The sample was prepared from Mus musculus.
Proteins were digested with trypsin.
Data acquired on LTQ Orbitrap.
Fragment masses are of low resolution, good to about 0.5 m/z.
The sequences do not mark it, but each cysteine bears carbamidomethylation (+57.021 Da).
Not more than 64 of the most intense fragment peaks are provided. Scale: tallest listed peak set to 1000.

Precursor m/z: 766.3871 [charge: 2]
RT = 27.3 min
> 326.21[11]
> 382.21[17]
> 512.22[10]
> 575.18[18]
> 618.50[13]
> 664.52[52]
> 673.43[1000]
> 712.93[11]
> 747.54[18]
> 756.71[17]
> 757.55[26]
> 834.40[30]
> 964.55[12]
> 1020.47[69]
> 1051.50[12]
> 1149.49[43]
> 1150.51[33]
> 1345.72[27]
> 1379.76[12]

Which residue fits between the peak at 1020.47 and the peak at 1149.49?
It works out to 129.02, which fits glutamate (E) (residue mass 129.04).

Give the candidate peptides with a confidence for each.
SVPVEGESEHVSAAK[Label:13C(6)] - near certain

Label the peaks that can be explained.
{"y4": 382.21, "b5": 512.22, "y13-H2O^2": 664.52, "y13^2": 673.43, "prec-H2O^2": 757.55, "y8": 834.40, "y10": 1020.47, "b10": 1051.50, "y11": 1149.49, "b11": 1150.51, "y13": 1345.72}